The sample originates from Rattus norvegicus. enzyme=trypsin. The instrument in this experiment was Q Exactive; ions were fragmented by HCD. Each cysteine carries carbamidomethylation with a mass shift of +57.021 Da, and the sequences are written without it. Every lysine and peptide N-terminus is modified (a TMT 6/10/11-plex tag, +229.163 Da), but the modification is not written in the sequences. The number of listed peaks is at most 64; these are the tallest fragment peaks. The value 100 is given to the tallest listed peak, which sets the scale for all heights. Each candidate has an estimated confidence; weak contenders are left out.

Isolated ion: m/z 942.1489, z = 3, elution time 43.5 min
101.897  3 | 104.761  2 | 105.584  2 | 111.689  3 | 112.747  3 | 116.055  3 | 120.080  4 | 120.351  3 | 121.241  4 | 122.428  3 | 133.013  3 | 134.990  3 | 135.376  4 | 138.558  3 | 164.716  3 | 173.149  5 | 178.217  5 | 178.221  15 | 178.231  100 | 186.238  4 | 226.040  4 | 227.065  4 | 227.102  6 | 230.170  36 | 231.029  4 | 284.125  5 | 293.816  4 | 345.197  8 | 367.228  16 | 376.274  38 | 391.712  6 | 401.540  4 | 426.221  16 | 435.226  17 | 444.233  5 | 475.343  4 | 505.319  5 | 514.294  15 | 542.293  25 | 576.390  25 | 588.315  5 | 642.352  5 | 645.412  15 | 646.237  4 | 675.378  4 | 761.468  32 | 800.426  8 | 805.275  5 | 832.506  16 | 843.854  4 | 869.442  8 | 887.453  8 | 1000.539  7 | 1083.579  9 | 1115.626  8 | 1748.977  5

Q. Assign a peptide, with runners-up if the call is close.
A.
1. HFQGTSITFSMQDGPEAGQTVK, probability 0.99

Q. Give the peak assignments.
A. 376.274: y1; 475.343: y2; 576.390: y3; 761.468: y5; 832.506: y6; 1115.626: y9; 367.228: b1; 514.294: b2; 642.352: b3; 800.426: b5; 887.453: b6; 444.233: b6^2; 1000.539: b7; 391.712: b5-H2O^2; 869.442: b6-H2O; 435.226: b6-H2O^2; 1083.579: b8-H2O; 542.293: b8-H2O^2; 227.102: internal PE; 284.125: internal GPE; 120.080: Imm-F; 230.170: cleaved tag

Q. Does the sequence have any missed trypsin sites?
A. No.

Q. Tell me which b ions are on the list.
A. b1, b2, b3, b5, b6 and b7.

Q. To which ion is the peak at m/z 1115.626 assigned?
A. That peak, m/z 1115.626, is y9: the last 9 residues (GPEAGQTVK), charge 1+.